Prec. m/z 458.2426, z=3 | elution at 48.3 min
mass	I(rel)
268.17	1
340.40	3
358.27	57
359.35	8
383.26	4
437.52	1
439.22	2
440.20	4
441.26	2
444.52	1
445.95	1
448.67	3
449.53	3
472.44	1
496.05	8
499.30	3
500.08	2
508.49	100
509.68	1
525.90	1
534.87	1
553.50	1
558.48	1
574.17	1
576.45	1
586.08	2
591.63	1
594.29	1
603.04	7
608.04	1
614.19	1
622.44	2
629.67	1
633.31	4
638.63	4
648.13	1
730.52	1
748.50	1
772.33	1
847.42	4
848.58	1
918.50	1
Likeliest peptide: PAVDLFEKDPGGK
Chance of being right: 0.99
Mods: none; Molecular formula: C62H97N15O20; Explained intensity: 77%; Cleavages seen: 4 of 12; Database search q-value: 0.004; Species: Magallana gigas; Measured neutral mass: 1371.706 Da
Fragment ions:
b9++	508.49
y4	358.27
y9++	496.05
y4 isotope	359.35
y11++	603.04
b4	383.26
y12++	638.63
b9-H2O++	499.30

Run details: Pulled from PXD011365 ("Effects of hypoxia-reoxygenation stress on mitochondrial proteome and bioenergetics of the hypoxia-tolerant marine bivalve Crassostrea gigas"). The sample under study is from Magallana gigas. The proteins were cleaved with trypsin. Which fragmentation method? CID. Fragment masses are of low resolution, good to about 0.5 m/z.